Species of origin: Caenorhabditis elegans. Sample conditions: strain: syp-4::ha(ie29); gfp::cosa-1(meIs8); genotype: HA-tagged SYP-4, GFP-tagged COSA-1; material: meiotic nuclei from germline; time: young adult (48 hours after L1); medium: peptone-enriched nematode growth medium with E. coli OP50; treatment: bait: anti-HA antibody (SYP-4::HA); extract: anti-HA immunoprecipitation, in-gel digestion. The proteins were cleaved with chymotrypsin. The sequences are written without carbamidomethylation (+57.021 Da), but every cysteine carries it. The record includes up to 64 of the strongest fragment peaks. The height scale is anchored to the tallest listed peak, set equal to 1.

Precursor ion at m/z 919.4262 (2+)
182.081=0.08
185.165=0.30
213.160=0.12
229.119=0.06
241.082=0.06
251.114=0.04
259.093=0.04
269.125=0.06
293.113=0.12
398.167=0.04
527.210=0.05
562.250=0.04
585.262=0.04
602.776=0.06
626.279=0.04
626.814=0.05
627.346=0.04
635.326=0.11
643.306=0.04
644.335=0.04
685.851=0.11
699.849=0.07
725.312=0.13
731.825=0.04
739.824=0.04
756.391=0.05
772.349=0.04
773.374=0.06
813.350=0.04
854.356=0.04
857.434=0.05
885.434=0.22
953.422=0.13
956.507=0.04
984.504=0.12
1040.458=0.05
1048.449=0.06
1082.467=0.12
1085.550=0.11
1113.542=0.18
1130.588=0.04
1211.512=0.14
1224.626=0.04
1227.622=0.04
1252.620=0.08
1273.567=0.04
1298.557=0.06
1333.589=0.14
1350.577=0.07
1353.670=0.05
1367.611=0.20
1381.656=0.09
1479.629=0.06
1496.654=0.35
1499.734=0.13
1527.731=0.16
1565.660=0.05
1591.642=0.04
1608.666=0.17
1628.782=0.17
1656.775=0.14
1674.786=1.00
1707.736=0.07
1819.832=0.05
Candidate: IVEEREEVEREEEY
Match probability: 99%
Modifications: none; Theoretical neutral mass: 1836.8378 Da; From protein: Small-subunit processome Utp12 domain-containing protein (CELE_F13H8.2, Q19433); Measured neutral mass: 1836.838 Da; Residues the ladder does not order: I1-V2
Ion assignments: 182.081 is y1; 185.165 is a2; 213.160 is b2; 229.119 is internal VE; 241.082 is internal EE-H2O; 259.093 is internal EE; 293.113 is y2-H2O; 626.814 is b10-NH3++; 627.346 is b5; 635.326 is b10++; 699.849 is b11++; 725.312 is y5; 739.824 is y11-H2O++; 756.391 is b6; 813.350 is y12++; 854.356 is y6; 857.434 is a7; 885.434 is b7; 953.422 is y7; 956.507 is a8; 984.504 is b8; 1082.467 is y8; 1085.550 is a9; 1113.542 is b9; 1211.512 is y9; 1252.620 is b10-NH3; 1350.577 is y10-NH3; 1367.611 is y10; 1381.656 is b11-NH3; 1479.629 is y11-NH3; 1496.654 is y11; 1499.734 is a12; 1527.731 is b12; 1608.666 is y12-NH3; 1628.782 is a13; 1656.775 is b13; 1707.736 is y13-NH3